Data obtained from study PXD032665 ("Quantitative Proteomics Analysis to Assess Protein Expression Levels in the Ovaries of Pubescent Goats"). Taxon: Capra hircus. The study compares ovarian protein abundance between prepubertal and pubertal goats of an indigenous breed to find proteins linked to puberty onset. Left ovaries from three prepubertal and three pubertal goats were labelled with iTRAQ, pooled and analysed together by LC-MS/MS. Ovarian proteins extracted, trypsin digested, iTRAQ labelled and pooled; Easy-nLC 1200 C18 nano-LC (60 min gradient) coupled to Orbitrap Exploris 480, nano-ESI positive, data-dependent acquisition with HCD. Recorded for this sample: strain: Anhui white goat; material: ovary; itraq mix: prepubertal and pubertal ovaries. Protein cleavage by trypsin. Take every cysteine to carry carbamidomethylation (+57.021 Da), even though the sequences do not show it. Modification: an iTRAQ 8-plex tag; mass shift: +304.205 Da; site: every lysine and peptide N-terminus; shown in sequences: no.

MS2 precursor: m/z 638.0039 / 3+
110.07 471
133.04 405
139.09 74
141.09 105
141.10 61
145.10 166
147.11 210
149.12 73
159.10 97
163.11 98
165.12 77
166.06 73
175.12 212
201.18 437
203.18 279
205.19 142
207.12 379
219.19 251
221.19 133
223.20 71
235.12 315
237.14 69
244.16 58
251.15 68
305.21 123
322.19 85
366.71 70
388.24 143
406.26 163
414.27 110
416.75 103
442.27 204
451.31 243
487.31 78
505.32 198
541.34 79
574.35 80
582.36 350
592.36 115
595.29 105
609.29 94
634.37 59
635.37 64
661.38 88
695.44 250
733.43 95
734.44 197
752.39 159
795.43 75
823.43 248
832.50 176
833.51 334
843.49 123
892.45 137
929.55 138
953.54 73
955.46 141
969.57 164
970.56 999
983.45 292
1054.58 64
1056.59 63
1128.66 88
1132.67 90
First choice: TVSCACPHLMK (very strong)
Modified residues: only the fixed ones
Formula: C67[13C]14H138N22[15N]2O22S3
Error: -4.8 ppm
Cleavages seen: 10 of 10
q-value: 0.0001
Neutral mass: 1910.990 Da
Stretches of unproven order: none
Marked peaks: y1 +K at 451.31, y2 +M at 582.36, y3 +L at 695.44, y4 +H at 832.50, y4^2+ at 416.75, y5 +P at 929.55, b1 +T at 406.26, b2 +V at 505.32, b3 +S at 592.36, b4 +C at 752.39, b5 +A at 823.43, b6 +C at 983.45, b8^2+ +PH at 609.29, b3-H2O at 574.35, a5 at 795.43, a6 at 955.46, immonium H at 110.07, immonium C(cam) at 133.04, cleaved tag at 305.21